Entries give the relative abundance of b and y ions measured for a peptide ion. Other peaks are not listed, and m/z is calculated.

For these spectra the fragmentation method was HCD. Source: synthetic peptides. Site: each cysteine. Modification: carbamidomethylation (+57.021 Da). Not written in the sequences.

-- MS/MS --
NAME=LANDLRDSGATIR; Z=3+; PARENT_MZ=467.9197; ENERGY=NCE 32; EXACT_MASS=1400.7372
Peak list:
{175.119, 7} y1, {185.128, 9} b2, {288.203, 1} y2, {299.171, 1} b3, {389.251, 2} y3
{438.238, 3} y8++, {443.225, 1} b8++, {460.288, 1} y4, {494.780, 64} y9++, {517.309, 3} y5
{552.294, 10} y10++, {604.341, 7} y6, {609.315, 85} y11++, {644.834, 100} y12++, {719.368, 5} y7
{875.469, 1} y8, {1114.549, 1} b11

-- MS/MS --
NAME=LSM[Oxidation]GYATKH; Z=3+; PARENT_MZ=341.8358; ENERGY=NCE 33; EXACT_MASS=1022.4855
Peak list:
{156.077, 100} y1, {201.123, 1} b2, {284.172, 11} y2, {310.164, 1} y5++, {338.674, 2} y6++
{348.159, 2} b3, {385.219, 8} y3, {405.180, 1} b4, {412.192, 3} y7++, {455.708, 1} y8++
{456.257, 12} y4, {619.320, 4} y5, {676.341, 15} y6

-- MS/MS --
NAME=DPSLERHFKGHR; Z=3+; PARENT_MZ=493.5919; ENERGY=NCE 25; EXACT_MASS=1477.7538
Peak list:
{175.119, 29} y1, {213.087, 17} b2, {300.119, 7} b3, {322.685, 15} y5++, {369.199, 12} y3
{391.214, 6} y6++, {418.206, 10} b7++, {469.265, 26} y7++, {491.741, 9} b8++, {497.294, 17} y4
{533.786, 20} y8++, {555.788, 9} b9++, {590.328, 37} y9++, {633.844, 100} y10++, {644.363, 5} y5
{652.828, 15} b11++, {835.406, 5} b7